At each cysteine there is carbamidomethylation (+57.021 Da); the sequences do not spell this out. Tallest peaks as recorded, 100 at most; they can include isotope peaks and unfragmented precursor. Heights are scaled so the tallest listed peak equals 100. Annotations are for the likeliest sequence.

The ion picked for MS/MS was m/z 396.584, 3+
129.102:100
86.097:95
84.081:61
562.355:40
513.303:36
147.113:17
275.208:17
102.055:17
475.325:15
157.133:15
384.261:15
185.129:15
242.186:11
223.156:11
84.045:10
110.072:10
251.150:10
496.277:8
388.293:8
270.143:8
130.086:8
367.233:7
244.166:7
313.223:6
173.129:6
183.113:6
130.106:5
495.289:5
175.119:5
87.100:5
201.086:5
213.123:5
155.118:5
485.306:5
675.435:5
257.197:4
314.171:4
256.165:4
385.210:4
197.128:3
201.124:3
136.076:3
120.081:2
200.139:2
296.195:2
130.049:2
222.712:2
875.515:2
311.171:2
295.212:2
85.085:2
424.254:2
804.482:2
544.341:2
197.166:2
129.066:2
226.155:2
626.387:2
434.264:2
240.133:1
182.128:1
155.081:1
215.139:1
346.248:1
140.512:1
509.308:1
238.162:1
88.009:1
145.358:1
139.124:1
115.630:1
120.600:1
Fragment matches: 147.113 is y1; 275.208 is y2; 388.293 is y3; 475.325 is y4; 238.162 is y4^2+; 562.355 is y5; 675.435 is y6; 804.482 is y7; 875.515 is y8; 200.139 is b2; 313.223 is b3; 384.261 is b4; 513.303 is b5; 626.387 is b6; 129.102 is y1-H2O; 130.086 is y1-NH3; 257.197 is y2-H2O; 544.341 is y5-H2O; 182.128 is b2-H2O; 183.113 is b2-NH3; 295.212 is b3-H2O; 296.195 is b3-NH3; 367.233 is b4-NH3; 495.289 is b5-H2O; 496.277 is b5-NH3; 485.306 is a5; 157.133 is int AL-CO; 173.129 is int IS-CO; 185.129 is int AL; 201.086 is int AE; 201.124 is int IS; 242.186 is int LK; 256.165 is int ALA; 314.171 is int LAE; 385.210 is int ALAE; 84.045 is Imm-E-H2O; 84.081 is Imm-K-NH3; 86.097 is Imm-L/I; 102.055 is Imm-E; 85.085 is Imm-K-NH3 13C; 87.100 is Imm-L/I 13C; 130.106 is y1-H2O 13C
Match: KALAEISSLKK, 99%
PTMs: none
Formula: C53H98N14O16
Intensity explained: 86%
Bond coverage: 9 of 10
Precursor neutral mass: 1186.730 Da
Stretches of unproven order: K1-A2

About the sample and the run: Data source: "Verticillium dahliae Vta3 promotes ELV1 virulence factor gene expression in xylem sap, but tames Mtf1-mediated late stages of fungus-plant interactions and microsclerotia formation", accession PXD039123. Taxonomy: Verticillium dahliae JR2. Sample conditions: strain: JR2; material: mycelium; medium: potato dextrose medium; time: 5 days growth; extract: GFP-Trap pull-down eluate. The proteins were cleaved with trypsin. Measurements were performed with Q Exactive HF as the instrument. Peaks come from MaxQuant's processed lists, in which most multiply charged fragments are given as 1+.